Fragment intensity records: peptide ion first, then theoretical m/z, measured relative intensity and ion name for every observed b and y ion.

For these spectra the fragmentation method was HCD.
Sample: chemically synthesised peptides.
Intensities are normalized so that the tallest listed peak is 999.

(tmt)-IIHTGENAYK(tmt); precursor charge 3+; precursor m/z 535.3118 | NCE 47
(297.202, 210) = b3++
(343.254, 839) = b1
(347.726, 90) = b4++
(376.237, 60) = b5++
(376.276, 460) = y1
(440.758, 40) = b6++
(456.338, 999) = b2
(497.780, 20) = b7++
(539.339, 260) = y2
(593.397, 110) = b3
(610.376, 110) = y3
(724.419, 50) = y4
(910.483, 20) = y6

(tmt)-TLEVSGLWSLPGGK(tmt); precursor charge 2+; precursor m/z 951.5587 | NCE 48
(331.218, 659) = b1
(376.276, 150) = y1
(433.297, 90) = y2
(444.302, 440) = b2
(490.319, 120) = y3
(572.340, 40) = y9++
(573.345, 999) = b3
(587.371, 779) = y4
(672.413, 260) = b4
(700.456, 70) = y5
(759.445, 220) = b5
(787.488, 50) = y6
(816.466, 390) = b6
(929.551, 160) = b7

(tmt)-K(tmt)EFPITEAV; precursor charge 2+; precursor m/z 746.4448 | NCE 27
(118.086, 10) = y1
(189.123, 30) = y2
(318.166, 10) = y3
(419.214, 30) = y4
(480.800, 40) = b4++
(537.342, 240) = b5++
(587.865, 220) = b6++
(629.350, 60) = y6
(652.387, 749) = b7++
(687.905, 999) = b8++
(716.471, 60) = b2
(776.419, 40) = y7
(863.539, 80) = b3
(1073.676, 60) = b5
(1174.724, 20) = b6
(1303.766, 20) = b7

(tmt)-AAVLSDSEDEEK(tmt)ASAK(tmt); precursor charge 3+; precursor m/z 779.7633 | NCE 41
(301.207, 629) = b1
(372.244, 999) = b2
(376.276, 290) = y1
(447.313, 160) = y2
(471.313, 719) = b3
(481.824, 140) = y5++
(534.345, 260) = y3
(546.345, 90) = y6++
(584.397, 250) = b4
(605.382, 250) = y4
(610.866, 190) = y7++
(668.380, 50) = y8++
(671.429, 70) = b5
(732.901, 10) = y9++
(776.417, 100) = y10++
(786.456, 210) = b6
(833.930, 20) = y11++
(866.954, 40) = b12++
(873.488, 40) = b7
(877.446, 50) = y12++
(902.472, 20) = b13++
(933.988, 50) = y13++
(945.988, 20) = b14++
(962.640, 30) = y5
(983.523, 20) = y14++
(1002.531, 30) = b8
(1019.041, 20) = y15++
(1117.557, 90) = b9
(1220.725, 10) = y7
(1246.600, 30) = b10
(1335.752, 10) = y8
(1375.643, 30) = b11
(1551.827, 10) = y10
(1753.886, 10) = y12

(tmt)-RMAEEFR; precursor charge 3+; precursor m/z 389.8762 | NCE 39
(175.119, 999) = y1
(193.639, 290) = b1++
(294.678, 90) = b3++
(322.187, 759) = y2
(359.199, 430) = b4++
(386.271, 50) = b1
(423.721, 390) = b5++
(451.230, 220) = y3
(580.273, 180) = y4
(651.310, 220) = y5
(782.350, 160) = y6

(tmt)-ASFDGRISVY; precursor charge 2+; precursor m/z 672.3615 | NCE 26
(182.081, 30) = y1
(281.150, 30) = y2
(301.207, 110) = b1
(388.239, 50) = b2
(432.232, 120) = b6++
(488.774, 30) = b7++
(532.290, 90) = b8++
(535.308, 30) = b3
(581.825, 290) = b9++
(650.335, 999) = b4
(694.388, 939) = y6
(809.415, 20) = y7
(956.484, 30) = y8
(1043.516, 130) = y9

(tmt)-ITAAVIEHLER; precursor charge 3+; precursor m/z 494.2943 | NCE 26
(175.119, 90) = y1
(277.656, 300) = y4++
(304.162, 90) = y2
(342.177, 160) = y5++
(398.719, 350) = y6++
(417.246, 230) = y3
(444.302, 30) = b2
(448.253, 90) = y7++
(483.772, 20) = y8++
(515.339, 170) = b3
(532.819, 150) = b8++
(554.305, 559) = y4
(569.814, 10) = y10++
(586.376, 779) = b4
(589.361, 40) = b9++
(653.882, 80) = b10++
(683.347, 709) = y5
(685.445, 999) = b5
(796.431, 380) = y6
(798.529, 170) = b6
(895.500, 40) = y7
(927.571, 160) = b7
(1138.621, 10) = y10